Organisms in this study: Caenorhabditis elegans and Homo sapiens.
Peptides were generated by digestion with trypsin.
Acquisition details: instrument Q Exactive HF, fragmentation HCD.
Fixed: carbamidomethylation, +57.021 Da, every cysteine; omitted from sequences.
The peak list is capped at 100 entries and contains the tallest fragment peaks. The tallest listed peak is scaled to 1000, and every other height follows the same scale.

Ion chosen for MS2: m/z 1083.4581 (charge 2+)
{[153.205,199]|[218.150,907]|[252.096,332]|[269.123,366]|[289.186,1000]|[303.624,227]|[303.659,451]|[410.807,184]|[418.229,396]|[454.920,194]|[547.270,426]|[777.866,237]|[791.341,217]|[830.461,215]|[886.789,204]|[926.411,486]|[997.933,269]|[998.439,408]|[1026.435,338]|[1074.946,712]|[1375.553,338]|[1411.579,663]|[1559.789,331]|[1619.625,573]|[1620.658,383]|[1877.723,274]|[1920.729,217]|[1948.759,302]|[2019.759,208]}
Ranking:
1) NGPLEEDGERYDEDEEAAK | near certain
Formula: C88H132N24O40
Calculated mass: 2164.9033 Da
Bond coverage: 9 of 18
Organism: Homo sapiens
Precursor neutral mass: 2164.902 Da
Residues the ladder does not order: L4-D7, G8-D12, E13-D14, A18-K19
Matched peaks: y2 +AK at 218.150, y3 +A at 289.186, y4 +E at 418.229, y5 +E at 547.270, y7 +ED at 791.341, y12 at 1411.579, y17^2 at 997.933, y18^2 +G at 1026.435, b3 +NGP at 269.123, b14 at 1619.625, b16 +EE at 1877.723, b17 +A at 1948.759, b3-NH3 at 252.096, parent-NH3^2 at 1074.946, y17^2 isotope at 998.439